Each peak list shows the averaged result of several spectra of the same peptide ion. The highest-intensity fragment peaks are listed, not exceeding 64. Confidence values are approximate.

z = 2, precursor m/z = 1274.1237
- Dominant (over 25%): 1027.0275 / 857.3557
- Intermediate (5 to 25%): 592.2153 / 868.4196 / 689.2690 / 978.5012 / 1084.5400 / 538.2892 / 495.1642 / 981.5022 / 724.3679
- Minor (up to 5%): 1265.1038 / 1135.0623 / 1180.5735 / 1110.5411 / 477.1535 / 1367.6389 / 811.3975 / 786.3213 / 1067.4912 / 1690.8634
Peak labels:
y4: 538.2892
y5: 724.3679
y6: 811.3975
y7: 868.4196
y8: 981.5022
y9: 1110.5411
y12: 1367.6389
y15: 1690.8634
y18²⁺: 978.5012
y19²⁺: 1027.0275
y20²⁺: 1084.5400
y21²⁺: 1135.0623
b4: 495.1642
b5: 592.2153
b6: 689.2690
b7: 786.3213
b8: 857.3557
b10: 1067.4912
b11: 1180.5735
b4-H2O: 477.1535
prec-H2O²⁺: 1265.1038
Suggested sequence: DYTDPPPAPLIDAAELGSWSLYR
Confidence in the match: confident
PTMs: none; Molecular formula: C117H171N27O37; Calculated mass: 2546.2329 Da; Protein match: Aquaporin PIP2-1 (PIP2-1, Q84RL7); Residues: 20-42; Order taken from the database: D1-Y2, P9-L10, D12-A14, S20-R23

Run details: Species of origin: Zea mays. The fragmentation method was CID.